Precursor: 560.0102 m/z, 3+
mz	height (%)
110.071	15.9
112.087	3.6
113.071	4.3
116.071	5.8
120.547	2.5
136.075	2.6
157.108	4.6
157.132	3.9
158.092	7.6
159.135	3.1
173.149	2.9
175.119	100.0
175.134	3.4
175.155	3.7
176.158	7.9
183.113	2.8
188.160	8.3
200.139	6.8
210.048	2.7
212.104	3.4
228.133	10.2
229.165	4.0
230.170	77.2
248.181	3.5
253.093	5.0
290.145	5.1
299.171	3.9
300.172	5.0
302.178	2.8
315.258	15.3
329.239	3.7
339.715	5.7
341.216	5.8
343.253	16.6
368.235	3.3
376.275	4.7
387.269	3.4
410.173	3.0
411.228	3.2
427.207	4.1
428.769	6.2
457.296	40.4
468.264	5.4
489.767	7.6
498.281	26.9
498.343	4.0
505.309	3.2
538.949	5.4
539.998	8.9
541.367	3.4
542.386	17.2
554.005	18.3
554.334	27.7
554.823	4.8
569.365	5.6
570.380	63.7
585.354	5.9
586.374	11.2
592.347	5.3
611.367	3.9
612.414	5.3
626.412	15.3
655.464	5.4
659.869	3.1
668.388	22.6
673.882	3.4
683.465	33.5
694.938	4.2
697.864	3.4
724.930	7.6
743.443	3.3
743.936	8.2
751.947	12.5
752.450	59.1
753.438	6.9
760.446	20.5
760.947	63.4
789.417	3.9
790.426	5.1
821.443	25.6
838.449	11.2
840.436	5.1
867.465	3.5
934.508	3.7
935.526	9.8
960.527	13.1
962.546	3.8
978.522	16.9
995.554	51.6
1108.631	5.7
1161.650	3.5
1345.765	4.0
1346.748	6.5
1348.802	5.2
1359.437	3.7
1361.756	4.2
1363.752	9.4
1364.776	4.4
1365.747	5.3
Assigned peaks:
- y1, 175.119
- y2, 290.145
- y3, 427.207
- y6, 995.554
- y6 2+, 498.281
- y7, 1108.631
- y7 2+, 554.823
- y8 2+, 611.367
- y9 2+, 668.388
- b1, 343.253
- b2, 457.296
- b3, 570.380
- b4, 683.465
- b7 2+, 626.412
- b8 2+, 694.938
- b9 2+, 752.450
- y1-H2O, 157.108
- y1-NH3, 158.092
- y3-NH3, 410.173
- y6-NH3, 978.522
- y6-NH3 2+, 489.767
- y9-NH3 2+, 659.869
- b9-H2O 2+, 743.443
- b9-NH3 2+, 743.936
- a1, 315.258
- a3, 542.386
- parent-H2O 3+, 554.005
- parent-NH3 3+, 554.334
- int NL-CO, 200.139
- int PN, 212.104
- int NL, 228.133
- int HD, 253.093
- int NLI, 341.216
- int PNK[TMT6plex]HD, 821.443
- H immonium, 110.071
- R-NH3 immonium, 112.087
- cleaved tag, 230.170
Candidates, best first: {"[TMT6plex]-INLIPNK[TMT6plex]HDR": "very high"}
Elemental formula: C69[13C]8H130N20[15N]2O19
Error: -0.2 ppm
Share of listed intensity explained: 65%
Backbone bonds with an ion: 7 of 9
Precursor neutral mass: 1677.009 Da
Residues whose order the peaks leave open: P5-K7

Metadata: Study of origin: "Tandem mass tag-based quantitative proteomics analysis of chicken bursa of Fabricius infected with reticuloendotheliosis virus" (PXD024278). This sample is of Gallus gallus origin. Conditions of this sample: strain: specific-pathogen-free chicken; material: bursa of Fabricius; fraction: 5. Digestion was done with trypsin. Recorded with HCD fragmentation (instrument: Q Exactive Plus).